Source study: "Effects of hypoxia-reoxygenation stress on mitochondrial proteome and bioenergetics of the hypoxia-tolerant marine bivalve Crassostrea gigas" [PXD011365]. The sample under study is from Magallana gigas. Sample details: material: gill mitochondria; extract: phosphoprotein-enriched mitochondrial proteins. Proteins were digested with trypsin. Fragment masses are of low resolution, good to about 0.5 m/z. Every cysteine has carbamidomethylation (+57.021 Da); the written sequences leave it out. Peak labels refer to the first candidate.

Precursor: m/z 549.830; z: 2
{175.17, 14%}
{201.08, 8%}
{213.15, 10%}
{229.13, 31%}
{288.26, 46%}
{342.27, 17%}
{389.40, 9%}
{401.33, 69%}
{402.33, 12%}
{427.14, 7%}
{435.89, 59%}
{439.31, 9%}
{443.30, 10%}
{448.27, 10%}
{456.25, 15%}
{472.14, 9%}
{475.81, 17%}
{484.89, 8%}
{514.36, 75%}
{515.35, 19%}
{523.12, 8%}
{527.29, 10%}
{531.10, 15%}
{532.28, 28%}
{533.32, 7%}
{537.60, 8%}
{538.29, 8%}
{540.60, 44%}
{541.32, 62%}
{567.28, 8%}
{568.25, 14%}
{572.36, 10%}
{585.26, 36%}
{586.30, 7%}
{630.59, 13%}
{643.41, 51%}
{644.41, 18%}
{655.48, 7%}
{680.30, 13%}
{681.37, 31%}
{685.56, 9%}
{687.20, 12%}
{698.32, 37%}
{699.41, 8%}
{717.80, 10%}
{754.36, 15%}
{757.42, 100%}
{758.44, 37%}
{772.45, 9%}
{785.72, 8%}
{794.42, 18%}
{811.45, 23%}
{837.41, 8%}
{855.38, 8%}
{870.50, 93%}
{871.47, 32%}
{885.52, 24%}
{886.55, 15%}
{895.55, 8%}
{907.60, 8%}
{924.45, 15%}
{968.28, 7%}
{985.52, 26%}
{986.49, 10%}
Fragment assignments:
175.17 y1 +R
288.26 y2 +L
401.33 y3 +I
514.36 y4 +I
643.41 y5 +E
757.42 y6 +N
870.50 y7 +I
435.89 y7++
985.52 y8 +D
229.13 b2 +ID
342.27 b3 +I
456.25 b4 +N
585.26 b5 +E
698.32 b6 +I
811.45 b7 +I
924.45 b8 +L
439.31 b4-NH3
567.28 b5-H2O
568.25 b5-NH3
680.30 b6-H2O
681.37 b6-NH3
794.42 b7-NH3
907.60 b8-NH3
201.08 a2
540.60 prec-H2O++
402.33 y3 isotope
515.35 y4 isotope
586.30 b5 isotope
644.41 y5 isotope
699.41 b6 isotope
758.44 y6 isotope
871.47 y7 isotope
986.49 y8 isotope
Best match: IDINEIILR
How sure: 99%
Other contenders: nothing close
Mods: none
Formula: C49H87N13O15
Theoretical neutral mass: 1097.6445 Da
Intensity explained: 72%
Order taken from the database: none